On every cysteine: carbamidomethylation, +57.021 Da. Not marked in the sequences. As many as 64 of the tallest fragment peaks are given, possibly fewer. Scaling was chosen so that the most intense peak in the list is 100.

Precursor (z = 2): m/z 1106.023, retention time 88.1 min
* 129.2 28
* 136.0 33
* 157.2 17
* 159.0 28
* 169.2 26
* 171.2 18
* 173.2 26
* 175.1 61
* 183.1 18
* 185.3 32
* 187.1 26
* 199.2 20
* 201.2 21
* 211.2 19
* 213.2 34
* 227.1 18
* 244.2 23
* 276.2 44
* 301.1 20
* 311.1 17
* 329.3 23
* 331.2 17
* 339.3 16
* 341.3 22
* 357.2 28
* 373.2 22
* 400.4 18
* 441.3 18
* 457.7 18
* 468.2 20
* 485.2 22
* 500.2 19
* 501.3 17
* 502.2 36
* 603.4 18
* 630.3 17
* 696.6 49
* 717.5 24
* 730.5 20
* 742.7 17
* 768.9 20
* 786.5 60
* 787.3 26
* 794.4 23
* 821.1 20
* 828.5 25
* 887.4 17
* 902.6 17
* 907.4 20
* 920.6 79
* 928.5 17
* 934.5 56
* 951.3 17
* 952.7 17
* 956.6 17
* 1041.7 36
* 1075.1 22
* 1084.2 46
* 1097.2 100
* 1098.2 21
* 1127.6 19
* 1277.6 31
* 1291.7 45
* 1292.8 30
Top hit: EAYRVSIDELDWMTPETR (prob. 99%)
Intensity explained: 40%
Bonds covered: 7 of 17
Organism: Mycolicibacterium smegmatis
Neutral mass: 2210.031 Da
Residues whose order the peaks leave open: Y3-D8, E9-D11, W12-M13, T14-E16
Ions assigned: parent-H2O 2+ at 1097.2, y7 at 920.6, y1 at 175.1, b8 at 934.5, b11 at 1291.7, y2 at 276.2, y4 or b4-H2O at 502.2, y17 2+ at 1041.7, immonium Y at 136.0, y10 at 1277.6, b11 M+1 at 1292.8, immonium W at 159.0, a2 at 173.2, y4-NH3 at 485.2, b2 at 201.2, b2-H2O at 183.1, y5 at 603.4, y1-H2O at 157.2

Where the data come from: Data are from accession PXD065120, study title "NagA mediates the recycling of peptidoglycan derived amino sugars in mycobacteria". Taxon: Mycolicibacterium smegmatis. Enzyme: trypsin. These spectra were measured on Orbitrap Fusion. Fragment masses are of low resolution, good to about 0.5 m/z.